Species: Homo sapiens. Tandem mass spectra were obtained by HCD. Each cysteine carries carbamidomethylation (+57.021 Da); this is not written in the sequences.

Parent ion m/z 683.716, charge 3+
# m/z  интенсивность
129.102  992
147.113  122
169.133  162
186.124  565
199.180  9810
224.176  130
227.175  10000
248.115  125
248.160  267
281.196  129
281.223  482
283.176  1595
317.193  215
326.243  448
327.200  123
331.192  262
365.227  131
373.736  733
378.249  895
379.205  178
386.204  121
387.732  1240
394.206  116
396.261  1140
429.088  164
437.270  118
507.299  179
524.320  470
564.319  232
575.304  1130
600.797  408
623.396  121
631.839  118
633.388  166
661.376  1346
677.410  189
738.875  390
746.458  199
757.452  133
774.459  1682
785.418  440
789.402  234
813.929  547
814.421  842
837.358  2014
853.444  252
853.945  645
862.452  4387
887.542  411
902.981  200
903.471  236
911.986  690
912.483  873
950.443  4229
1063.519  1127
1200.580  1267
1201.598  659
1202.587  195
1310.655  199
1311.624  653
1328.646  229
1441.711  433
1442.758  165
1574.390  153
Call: LLHSLVGQ[+0.9840]HILSVQQFTK (20%); else LLHSLVGQHILSVQ[+0.9840]QFTK (20%); else LLHSLVGQHILSVQQ[+0.9840]FTK (15%)
Same sequence; the site is what is uncertain.
Observed mass: 2048.126 Da
Peak assignments for the leading candidate:
- 129.102: y(1)-H2O
- 147.113: y(1)
- 199.180: a(2)
- 227.175: b(2)
- 248.160: y(2)
- 902.981: y(16)-H2O^2
- 903.471: y(16)-NH3^2
- 911.986: y(16)^2
- 912.483: y(16)^2 iso1